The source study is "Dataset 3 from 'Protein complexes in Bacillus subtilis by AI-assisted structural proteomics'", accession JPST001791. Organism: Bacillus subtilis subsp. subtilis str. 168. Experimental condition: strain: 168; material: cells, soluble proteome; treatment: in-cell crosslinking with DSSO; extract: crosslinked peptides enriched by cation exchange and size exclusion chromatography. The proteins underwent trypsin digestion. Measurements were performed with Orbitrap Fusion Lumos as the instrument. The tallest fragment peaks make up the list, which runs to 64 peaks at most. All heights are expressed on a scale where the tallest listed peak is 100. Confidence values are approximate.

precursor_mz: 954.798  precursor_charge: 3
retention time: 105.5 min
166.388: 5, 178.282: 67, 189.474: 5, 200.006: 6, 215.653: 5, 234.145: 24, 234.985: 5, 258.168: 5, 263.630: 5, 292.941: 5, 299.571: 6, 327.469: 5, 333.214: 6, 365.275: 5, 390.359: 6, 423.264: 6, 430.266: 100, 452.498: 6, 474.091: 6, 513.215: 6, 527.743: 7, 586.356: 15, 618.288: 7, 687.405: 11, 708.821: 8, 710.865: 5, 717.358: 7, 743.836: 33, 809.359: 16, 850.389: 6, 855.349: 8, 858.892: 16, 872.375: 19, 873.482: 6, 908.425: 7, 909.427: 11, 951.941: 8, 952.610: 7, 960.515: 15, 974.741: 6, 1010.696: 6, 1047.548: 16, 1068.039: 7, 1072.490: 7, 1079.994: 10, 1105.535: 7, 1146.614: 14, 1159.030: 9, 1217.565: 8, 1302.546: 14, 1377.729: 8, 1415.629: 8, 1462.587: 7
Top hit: QGQENSEVTVDDIAMVVSSWTGVPVSK [secure]
Modified residues: none | Molecular formula: C122H196N32O45S | Bond coverage: 13 of 26 | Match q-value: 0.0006 | Residues whose order the peaks leave open: Q1-V8, T9-V10, A14-V16, G22-V23, S26-K27
Peaks accounted for:
* 234.145 = y_2
* 333.214 = y_3
* 430.266 = y_4
* 586.356 = y_6
* 687.405 = y_7
* 855.349 = b_8-NH3
* 872.375 = b_8
* 873.482 = y_8
* 960.515 = y_9
* 1047.548 = y_10
* 1072.490 = b_10
* 1146.614 = y_11
* 1302.546 = b_12
* 1415.629 = b_13